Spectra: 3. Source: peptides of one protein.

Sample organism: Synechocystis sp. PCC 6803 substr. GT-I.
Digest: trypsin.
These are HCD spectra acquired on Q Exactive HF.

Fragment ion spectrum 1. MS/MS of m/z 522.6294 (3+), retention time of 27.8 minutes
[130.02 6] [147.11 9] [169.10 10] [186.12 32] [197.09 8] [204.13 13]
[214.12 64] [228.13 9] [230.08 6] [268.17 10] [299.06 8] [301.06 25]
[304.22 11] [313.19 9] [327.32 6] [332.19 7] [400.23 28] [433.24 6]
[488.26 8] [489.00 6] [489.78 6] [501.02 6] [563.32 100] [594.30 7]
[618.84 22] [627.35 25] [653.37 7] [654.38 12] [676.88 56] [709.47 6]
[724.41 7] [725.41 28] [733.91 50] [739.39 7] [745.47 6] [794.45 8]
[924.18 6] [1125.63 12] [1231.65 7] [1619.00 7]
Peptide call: VNVQPIREAVQQGK
How sure: near certain
Could also be: -
Matched peaks:
mz,ion
147.11,y1
204.13,y2
332.19,y3
1125.63,y10
563.32,y10^2
627.35,y11^2
676.88,y12^2
733.91,y13^2
214.12,b2
313.19,b3
618.84,y11-17^2
197.09,b2-17
186.12,a2
228.13,internal VQ

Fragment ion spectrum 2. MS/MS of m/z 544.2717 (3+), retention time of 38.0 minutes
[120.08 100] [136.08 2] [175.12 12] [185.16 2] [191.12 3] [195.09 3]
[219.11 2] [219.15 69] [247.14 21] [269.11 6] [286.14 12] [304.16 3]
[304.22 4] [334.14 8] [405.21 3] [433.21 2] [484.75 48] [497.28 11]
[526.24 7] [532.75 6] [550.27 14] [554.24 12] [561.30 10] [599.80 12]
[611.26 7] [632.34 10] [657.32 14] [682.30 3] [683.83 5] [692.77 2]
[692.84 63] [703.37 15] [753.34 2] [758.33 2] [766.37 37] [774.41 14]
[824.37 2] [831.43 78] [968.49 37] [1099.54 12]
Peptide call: VFADVMHGAAASGLER
How sure: near certain
Could also be: -
Matched peaks:
mz,ion
175.12,y1
304.16,y2
561.30,y5
632.34,y6
703.37,y7
774.41,y8
831.43,y9
968.49,y10
484.75,y10^2
1099.54,y11
550.27,y11^2
599.80,y12^2
657.32,y13^2
692.84,y14^2
766.37,y15^2
247.14,b2
433.21,b4
683.83,y14-18^2
219.15,a2
405.21,a4
191.12,internal FA-28
195.09,internal HG
219.11,internal FA
269.11,internal MH
286.14,internal ADV
334.14,internal FAD
120.08,immonium F

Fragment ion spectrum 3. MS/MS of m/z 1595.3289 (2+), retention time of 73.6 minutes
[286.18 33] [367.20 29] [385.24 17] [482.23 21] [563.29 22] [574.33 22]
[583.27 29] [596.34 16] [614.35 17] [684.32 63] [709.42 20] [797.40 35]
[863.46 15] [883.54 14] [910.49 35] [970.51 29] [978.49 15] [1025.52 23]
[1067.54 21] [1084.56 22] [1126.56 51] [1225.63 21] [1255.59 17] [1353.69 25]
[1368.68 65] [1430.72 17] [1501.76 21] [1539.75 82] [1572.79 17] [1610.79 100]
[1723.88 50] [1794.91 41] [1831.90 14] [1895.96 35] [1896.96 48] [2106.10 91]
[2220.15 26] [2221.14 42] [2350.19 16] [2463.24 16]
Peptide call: TALVQTLNENPLTAIAGEQVTDLLTTDGYK
How sure: near certain
Could also be: -
Matched peaks:
mz,ion
367.20,y3
482.23,y4
583.27,y5
684.32,y6
797.40,y7
910.49,y8
1025.52,y9
1126.56,y10
1225.63,y11
1353.69,y12
1539.75,y14
1610.79,y15
1723.88,y16
1794.91,y17
1895.96,y18
2106.10,y20
2220.15,y21
2463.24,y23
286.18,b3
385.24,b4
614.35,b6
970.51,b9
1084.56,b10
596.34,b6-18
709.42,b7-18
1067.54,b10-17
1896.96,y18+i
2221.14,y21+i

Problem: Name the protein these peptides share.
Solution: Slr1334 protein (slr1334, P74027).

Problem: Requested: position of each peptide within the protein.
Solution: VNVQPIREAVQQGK (171-184), VFADVMHGAAASGLER (187-202), TALVQTLNENPLTAIAGEQVTDLLTTDGYK (405-434).

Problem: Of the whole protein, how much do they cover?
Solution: That is 60 of 490 residues, so 12%.